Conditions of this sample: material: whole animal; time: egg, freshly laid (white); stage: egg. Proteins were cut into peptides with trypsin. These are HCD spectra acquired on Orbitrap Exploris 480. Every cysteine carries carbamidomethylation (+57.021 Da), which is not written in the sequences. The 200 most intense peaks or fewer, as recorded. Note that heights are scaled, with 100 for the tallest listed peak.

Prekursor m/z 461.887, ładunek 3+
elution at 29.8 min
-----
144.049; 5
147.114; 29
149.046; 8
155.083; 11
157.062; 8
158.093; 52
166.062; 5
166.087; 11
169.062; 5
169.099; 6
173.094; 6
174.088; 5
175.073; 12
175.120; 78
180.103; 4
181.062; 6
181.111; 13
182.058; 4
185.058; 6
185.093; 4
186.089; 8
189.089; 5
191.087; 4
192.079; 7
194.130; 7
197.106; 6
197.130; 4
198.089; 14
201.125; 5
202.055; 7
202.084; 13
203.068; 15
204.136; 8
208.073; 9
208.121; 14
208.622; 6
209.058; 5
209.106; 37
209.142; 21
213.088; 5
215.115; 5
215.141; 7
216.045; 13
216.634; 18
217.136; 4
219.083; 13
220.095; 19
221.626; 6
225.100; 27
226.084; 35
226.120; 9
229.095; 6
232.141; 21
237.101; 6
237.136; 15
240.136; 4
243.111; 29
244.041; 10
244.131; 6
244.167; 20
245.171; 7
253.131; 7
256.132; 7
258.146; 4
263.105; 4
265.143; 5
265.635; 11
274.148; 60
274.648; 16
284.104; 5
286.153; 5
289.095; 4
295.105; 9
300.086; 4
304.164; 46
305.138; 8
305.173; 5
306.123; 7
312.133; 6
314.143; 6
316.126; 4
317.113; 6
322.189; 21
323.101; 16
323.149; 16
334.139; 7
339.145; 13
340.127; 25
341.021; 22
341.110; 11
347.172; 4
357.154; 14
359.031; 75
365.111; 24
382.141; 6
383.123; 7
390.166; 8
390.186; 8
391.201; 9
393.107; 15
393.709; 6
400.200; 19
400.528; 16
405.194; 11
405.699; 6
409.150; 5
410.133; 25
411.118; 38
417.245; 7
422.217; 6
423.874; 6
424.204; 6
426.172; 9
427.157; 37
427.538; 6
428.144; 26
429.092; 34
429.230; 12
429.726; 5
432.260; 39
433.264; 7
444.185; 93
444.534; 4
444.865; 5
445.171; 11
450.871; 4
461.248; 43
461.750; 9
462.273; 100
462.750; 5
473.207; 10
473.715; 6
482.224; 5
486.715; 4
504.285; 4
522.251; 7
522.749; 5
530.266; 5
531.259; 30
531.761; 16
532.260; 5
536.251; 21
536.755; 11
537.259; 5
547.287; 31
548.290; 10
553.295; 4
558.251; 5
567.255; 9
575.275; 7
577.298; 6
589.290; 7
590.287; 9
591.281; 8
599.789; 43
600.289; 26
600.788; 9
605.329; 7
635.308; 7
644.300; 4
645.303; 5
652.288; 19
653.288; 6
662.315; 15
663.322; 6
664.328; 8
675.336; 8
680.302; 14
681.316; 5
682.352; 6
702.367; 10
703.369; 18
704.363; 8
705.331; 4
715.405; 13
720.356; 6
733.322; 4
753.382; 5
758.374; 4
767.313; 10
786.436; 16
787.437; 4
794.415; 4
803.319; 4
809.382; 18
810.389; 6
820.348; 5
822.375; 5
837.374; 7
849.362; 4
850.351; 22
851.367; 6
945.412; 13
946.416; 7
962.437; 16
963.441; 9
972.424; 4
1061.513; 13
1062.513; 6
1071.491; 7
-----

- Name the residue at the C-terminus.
  It is arginine (R).

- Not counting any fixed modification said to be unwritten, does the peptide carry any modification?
  Modified: yes (oxidation on H5).

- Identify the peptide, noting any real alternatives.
  NAHVH[Oxidation]FDDKER
Certainty: probable, 90%
Lower-ranked matches: none close

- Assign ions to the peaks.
  175.120 -> y1, 304.164 -> y2, 432.260 -> y3, 216.634 -> y3^2, 547.287 -> y4, 274.148 -> y4^2, 662.315 -> y5, 809.382 -> y6, 405.194 -> y6^2, 962.437 -> y7, 1061.513 -> y8, 531.259 -> y8^2, 599.789 -> y9^2, 635.308 -> y10^2, 423.874 -> y10^3, 186.089 -> b2, 323.149 -> b3, 422.217 -> b4, 575.275 -> b5, 837.374 -> b7, 286.153 -> y2-H2O, 208.121 -> y3-NH3^2, 530.266 -> y4-NH3, 265.143 -> y4-H2O^2, 265.635 -> y4-NH3^2, 644.300 -> y5-H2O, 945.412 -> y7-NH3, 473.207 -> y7-NH3^2, 522.251 -> y8-H2O^2, 591.281 -> y9-NH3^2, 169.062 -> b2-NH3, 305.138 -> b3-H2O, 306.123 -> b3-NH3, 558.251 -> b5-NH3, 820.348 -> b7-NH3, 158.093 -> a2, 400.200 -> internal VH[Oxidation]F, 537.259 -> internal HVH[Oxidation]F, 208.622 -> y3-NH3^2 M+1, 217.136 -> y3^2 M+1, 274.648 -> y4^2 M+1, 405.699 -> y6^2 M+1, 424.204 -> y10^3 M+1, 433.264 -> y3 M+1, 522.749 -> y8-H2O^2 M+1, 531.761 -> y8^2 M+1, 532.260 -> y8^2 M+2, 548.290 -> y4 M+1, 600.289 -> y9^2 M+1, 600.788 -> y9^2 M+2, 663.322 -> y5 M+1, 810.389 -> y6 M+1, 946.416 -> y7-NH3 M+1, 963.441 -> y7 M+1, 1062.513 -> y8 M+1